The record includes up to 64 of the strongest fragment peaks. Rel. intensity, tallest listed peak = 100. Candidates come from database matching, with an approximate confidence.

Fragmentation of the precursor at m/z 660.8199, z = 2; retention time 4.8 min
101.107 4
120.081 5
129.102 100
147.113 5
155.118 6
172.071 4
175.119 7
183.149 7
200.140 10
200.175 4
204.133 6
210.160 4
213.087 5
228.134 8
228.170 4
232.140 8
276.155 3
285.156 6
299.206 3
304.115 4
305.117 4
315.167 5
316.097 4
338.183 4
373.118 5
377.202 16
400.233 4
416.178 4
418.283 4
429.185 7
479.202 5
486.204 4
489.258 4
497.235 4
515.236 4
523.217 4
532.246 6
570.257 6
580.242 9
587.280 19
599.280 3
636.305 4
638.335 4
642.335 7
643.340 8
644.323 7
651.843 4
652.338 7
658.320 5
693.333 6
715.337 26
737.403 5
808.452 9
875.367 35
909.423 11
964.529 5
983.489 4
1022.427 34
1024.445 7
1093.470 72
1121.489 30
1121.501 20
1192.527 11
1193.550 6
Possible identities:
1) KVAFC(+57.02)GAPEEGR [high, 99%]
Molecular formula: C56H89N17O18S | Calculated monoisotopic mass: 1319.6292 Da | Error: -3.0 ppm | Bond coverage: 8 of 11 | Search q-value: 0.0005 | Measured neutral mass: 1319.625 Da
Marked peaks: 175.119 (y1 +R), 232.140 (y2 +G), 587.280 (y5 +PEE), 658.320 (y6 +A), 715.337 (y7 +G), 875.367 (y8 +C(+57.02)), 1022.427 (y9 +F), 1093.470 (y10 +A), 228.170 (b2 +KV), 299.206 (b3 +A), 429.185 (y8-H2O++), 210.160 (b2-H2O), 101.107 (a1), 200.175 (a2), 120.081 (imm. F)

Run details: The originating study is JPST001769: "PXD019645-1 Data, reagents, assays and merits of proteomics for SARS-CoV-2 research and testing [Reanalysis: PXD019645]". Peptides were produced with trypsin as the protease. Mass spectrometer used: Orbitrap Fusion Lumos.